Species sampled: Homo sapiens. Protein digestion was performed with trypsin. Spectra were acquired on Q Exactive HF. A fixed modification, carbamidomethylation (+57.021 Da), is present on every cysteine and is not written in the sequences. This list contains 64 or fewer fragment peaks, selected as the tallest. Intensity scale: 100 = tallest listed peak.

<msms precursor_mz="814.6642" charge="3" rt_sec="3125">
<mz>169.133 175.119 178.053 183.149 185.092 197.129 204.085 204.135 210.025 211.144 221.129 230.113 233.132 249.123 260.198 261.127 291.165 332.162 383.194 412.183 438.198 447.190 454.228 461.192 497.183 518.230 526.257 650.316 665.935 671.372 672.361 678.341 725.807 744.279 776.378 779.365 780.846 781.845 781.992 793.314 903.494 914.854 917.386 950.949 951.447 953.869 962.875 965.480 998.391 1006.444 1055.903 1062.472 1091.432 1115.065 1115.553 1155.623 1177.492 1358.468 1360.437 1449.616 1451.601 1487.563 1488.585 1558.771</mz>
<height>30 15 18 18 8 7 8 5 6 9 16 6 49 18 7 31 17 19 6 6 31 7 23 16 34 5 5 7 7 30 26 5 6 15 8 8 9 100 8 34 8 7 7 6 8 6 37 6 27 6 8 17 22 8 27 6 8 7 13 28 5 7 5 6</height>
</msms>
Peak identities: 291.165 is y3; 454.228 is y4; 1449.616 is y13; 962.875 is y17^2+; 998.391 is y18^2+; 1055.903 is y19^2+; 1091.432 is y20^2+; 261.127 is b2; 332.162 is b3; 447.190 is b4; 518.230 is b5; 953.869 is y17-H2O^2+; 197.129 is b2-CH4SO; 233.132 is a2
Candidate: M[+15.9949]LADAPPQDPSCCSGALYYGSK with a potassium ion in place of a proton (+37.956 Da) (unlocalised)
Confidence in the match: toss-up, 40%
Neutral mass: 2440.971 Da